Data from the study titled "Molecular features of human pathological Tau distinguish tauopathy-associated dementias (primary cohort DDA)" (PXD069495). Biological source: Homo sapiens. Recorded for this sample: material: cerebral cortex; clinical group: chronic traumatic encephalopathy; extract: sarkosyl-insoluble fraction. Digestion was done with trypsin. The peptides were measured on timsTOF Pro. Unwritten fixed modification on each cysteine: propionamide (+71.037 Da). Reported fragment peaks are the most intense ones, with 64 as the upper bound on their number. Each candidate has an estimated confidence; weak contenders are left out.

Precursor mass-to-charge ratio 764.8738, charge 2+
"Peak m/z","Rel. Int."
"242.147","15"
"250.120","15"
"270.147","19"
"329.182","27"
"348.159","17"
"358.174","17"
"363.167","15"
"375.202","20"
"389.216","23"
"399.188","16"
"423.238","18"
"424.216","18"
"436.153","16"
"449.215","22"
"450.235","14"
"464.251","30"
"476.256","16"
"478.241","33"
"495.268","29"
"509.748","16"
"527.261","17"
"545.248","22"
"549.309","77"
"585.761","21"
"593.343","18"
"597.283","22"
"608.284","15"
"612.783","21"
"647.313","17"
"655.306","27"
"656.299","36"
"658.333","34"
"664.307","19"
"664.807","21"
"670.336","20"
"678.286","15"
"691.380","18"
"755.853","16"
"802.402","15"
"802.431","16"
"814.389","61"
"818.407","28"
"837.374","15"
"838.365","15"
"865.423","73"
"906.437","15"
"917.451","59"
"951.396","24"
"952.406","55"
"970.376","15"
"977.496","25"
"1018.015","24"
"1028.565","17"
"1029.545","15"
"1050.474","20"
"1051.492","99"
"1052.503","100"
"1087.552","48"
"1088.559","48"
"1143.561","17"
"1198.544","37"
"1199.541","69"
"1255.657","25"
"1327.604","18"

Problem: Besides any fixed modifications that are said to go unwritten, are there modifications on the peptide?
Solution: Yes, it bears oxidation on M11.

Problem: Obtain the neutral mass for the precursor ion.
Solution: Evaluating 2 × (m/z − 1.00728) gives 1527.733 Da.

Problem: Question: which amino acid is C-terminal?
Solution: Lysine [K].

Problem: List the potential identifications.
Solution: SLNYWCNLLGM[Oxidation]K
Reliability: 99%
Lower-ranked matches: nothing close

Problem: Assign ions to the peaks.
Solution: y8 13C at 1052.503 | y8 at 1051.492 | y7 at 865.423 | b7 at 952.406 | y10-NH3^2 at 656.299 | y4 at 464.251 | y10^2 at 664.807 | b5 at 664.307 | y6 at 691.380 | precursor-H2O^2 at 755.853

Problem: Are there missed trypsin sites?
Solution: None were missed.